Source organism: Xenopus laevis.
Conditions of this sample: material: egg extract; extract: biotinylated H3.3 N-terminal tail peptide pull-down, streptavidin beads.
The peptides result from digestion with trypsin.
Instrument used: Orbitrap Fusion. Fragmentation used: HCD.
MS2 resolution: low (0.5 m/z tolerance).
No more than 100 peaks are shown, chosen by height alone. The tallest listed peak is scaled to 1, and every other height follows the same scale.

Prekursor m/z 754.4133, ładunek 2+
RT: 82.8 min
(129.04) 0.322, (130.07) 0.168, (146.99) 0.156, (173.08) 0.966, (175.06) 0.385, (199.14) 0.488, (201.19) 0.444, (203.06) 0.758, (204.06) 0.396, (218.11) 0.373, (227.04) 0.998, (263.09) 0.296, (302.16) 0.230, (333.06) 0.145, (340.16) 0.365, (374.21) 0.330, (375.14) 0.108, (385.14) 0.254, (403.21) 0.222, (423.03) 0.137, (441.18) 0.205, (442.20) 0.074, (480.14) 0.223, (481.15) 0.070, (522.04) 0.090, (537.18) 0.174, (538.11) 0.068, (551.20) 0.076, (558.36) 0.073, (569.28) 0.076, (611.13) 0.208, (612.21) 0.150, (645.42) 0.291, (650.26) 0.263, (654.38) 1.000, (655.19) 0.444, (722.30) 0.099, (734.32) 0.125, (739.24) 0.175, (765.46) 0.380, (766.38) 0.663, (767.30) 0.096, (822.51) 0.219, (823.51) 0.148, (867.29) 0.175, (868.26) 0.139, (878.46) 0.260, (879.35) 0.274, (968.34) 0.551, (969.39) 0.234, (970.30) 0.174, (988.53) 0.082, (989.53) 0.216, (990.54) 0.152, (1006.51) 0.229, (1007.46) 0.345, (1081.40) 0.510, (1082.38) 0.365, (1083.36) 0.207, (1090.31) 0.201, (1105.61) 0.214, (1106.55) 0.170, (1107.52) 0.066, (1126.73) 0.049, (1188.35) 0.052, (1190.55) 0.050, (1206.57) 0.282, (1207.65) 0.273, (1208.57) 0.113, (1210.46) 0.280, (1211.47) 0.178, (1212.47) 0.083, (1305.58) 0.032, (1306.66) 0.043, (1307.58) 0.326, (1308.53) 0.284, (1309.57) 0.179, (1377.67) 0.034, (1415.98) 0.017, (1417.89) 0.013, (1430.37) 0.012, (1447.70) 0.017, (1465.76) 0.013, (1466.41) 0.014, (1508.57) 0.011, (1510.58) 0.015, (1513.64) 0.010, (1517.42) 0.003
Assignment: MAVTVQLDLYGIGK (secure)
Modifications: none | Molecular formula: C68H114N16O20S | Calculated monoisotopic mass: 1506.8116 Da | Precursor error: +0.3 ppm | Intensity explained: 26% | Protein: Zona pellucida sperm-binding protein 3 (XELAEV_18019354mg, A0A974HUC6)
Identified fragments: 129.04 is y1-H2O, 146.99 is y1, 175.06 is a2, 203.06 is b2, 302.16 is b3, 374.21 is y4, 385.14 is b4-H2O, 403.21 is b4, 537.18 is y5, 538.11 is y5+i, 650.26 is y6, 765.46 is y7, 878.46 is y8, 988.53 is y9-H2O, 989.53 is y9-NH3, 990.54 is y9-NH3+i, 1006.51 is y9, 1105.61 is y10, 1106.55 is y10+i, 1206.57 is y11, 1305.58 is y12